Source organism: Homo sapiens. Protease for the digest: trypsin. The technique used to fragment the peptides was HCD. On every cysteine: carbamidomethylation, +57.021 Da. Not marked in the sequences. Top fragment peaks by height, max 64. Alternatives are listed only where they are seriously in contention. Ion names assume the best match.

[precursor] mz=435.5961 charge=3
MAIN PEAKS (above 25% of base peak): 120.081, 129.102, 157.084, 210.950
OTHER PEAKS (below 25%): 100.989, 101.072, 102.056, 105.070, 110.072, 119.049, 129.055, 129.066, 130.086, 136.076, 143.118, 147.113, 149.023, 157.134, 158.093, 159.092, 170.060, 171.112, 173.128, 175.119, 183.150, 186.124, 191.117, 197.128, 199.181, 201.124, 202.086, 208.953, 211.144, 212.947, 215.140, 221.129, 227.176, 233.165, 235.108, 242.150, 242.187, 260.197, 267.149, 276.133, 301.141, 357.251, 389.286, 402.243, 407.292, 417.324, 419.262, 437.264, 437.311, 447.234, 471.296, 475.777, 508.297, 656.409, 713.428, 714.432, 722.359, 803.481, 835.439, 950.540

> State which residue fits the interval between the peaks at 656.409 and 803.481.
With a residue mass of 147.068, phenylalanine (F) matches the gap of 147.072.

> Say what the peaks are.
ion	m/z
y1 +K	147.113
y2 +L	260.197
y3 +P	357.251
y4 +N	471.296
y6 +GK	656.409
y7 +F	803.481
y7^2	402.243
y8 +F	950.540
y8^2	475.777
b2 +IL	227.176
y1-H2O	129.102
y1-NH3	130.086
y2-H2O	242.187
a2	199.181
int LGA	242.150
int GAF	276.133
int FGKN	447.234
immonium F	120.081

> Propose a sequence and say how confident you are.
#1 ILGAFFGKNPLK	0.99

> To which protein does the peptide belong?
NLR family CARD domain-containing protein 4 (NLRC4, Q9NPP4), residues 926 to 937.